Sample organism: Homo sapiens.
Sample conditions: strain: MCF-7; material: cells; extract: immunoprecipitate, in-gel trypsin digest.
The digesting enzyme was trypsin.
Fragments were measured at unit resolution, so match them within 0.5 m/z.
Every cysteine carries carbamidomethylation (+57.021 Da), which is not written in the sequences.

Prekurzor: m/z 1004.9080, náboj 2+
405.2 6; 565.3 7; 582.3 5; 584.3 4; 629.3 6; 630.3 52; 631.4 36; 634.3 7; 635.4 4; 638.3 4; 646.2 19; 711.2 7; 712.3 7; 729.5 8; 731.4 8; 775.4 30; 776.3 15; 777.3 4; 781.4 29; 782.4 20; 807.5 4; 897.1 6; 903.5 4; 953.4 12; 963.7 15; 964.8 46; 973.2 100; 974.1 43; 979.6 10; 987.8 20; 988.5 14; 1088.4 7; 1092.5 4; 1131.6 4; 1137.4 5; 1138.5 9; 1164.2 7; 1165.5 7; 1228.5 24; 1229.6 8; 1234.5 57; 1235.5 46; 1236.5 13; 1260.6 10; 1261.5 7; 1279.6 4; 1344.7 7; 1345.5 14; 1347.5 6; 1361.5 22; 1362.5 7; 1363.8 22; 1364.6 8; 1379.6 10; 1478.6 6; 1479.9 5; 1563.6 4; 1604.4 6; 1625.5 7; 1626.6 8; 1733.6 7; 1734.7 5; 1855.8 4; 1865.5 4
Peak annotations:
ion	m/z
y3	405.2
b5-NH3	629.3
y6	634.3
y6 M+1	635.4
b5	646.2
b6	775.4
b6 M+1	776.3
y7	781.4
y9	953.4
y11	1137.4
b11	1228.5
b11 M+1	1229.6
y12	1234.5
y12 M+1	1235.5
y13-H2O	1345.5
y13	1363.8
y13 M+1	1364.6
y14	1478.6
b16	1733.6
b16 M+1	1734.7
Matches: {"(+26)-KNDM(ox)DEPPSGDFGGDEEK": "fair, 80%", "something unlisted": "speculative, 20%"}
Observed mass: 2007.801 Da